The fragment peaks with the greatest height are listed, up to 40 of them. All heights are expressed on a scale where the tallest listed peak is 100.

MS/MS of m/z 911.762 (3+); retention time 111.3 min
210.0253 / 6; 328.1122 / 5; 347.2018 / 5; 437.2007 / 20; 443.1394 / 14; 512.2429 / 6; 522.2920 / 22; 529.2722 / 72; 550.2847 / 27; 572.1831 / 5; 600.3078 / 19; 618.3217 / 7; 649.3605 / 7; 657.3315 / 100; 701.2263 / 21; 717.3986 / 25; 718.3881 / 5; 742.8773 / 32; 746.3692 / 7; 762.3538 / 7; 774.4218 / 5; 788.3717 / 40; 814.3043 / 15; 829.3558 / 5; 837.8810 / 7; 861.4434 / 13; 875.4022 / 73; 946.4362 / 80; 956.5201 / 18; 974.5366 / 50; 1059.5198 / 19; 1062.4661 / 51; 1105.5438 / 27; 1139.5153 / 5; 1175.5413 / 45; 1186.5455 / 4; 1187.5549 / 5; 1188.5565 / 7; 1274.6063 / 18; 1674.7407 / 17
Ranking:
#1 KSLSMAVGSLPDDDEEIASMGAPGAER: very strong
PTMs: none | Molecular formula: C112H185N31O44S2 | Matched intensity: 66% | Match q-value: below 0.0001 | From protein: Probable periplasmic serine endoprotease DegP-like (mucD, G3XD20) | Location: 355-381 | Measured neutral mass: 2732.264 Da | Residues whose order the peaks leave open: K1-A6, P11-E15, P23-R27
Marked peaks:
210.0253 / 6 = ?; 328.1122 / 5 = internal-PDD; 347.2018 / 5 = ?; 437.2007 / 20 = ?; 443.1394 / 14 = internal-PDDD; 512.2429 / 6 = y5-NH3; 522.2920 / 22 = ?; 529.2722 / 72 = y5; 550.2847 / 27 = ?; 572.1831 / 5 = internal-PDDDE; 600.3078 / 19 = y6; 618.3217 / 7 = b6; 649.3605 / 7 = ?; 657.3315 / 100 = y7; 701.2263 / 21 = internal-PDDDEE; 717.3986 / 25 = b7; 718.3881 / 5 = ?; 742.8773 / 32 = ?; 746.3692 / 7 = ?; 762.3538 / 7 = ?; 774.4218 / 5 = b8; 788.3717 / 40 = y8; 814.3043 / 15 = ?; 829.3558 / 5 = b16-NH3^2+; 837.8810 / 7 = b16^2+; 861.4434 / 13 = b9; 875.4022 / 73 = y9; 946.4362 / 80 = y10; 956.5201 / 18 = b10-H2O; 974.5366 / 50 = b10; 1059.5198 / 19 = y11; 1062.4661 / 51 = ?; 1105.5438 / 27 = ?; 1139.5153 / 5 = ?; 1175.5413 / 45 = ?; 1186.5455 / 4 = ?; 1187.5549 / 5 = ?; 1188.5565 / 7 = y12; 1274.6063 / 18 = ?; 1674.7407 / 17 = b16

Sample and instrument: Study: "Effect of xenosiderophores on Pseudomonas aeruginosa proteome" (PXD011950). Taxonomy: Pseudomonas aeruginosa PAO1. Sample details: strain: PAO1; material: cell lysate; medium: iron-starvation medium. The protease used was trypsin. The peptides were measured on Q Exactive.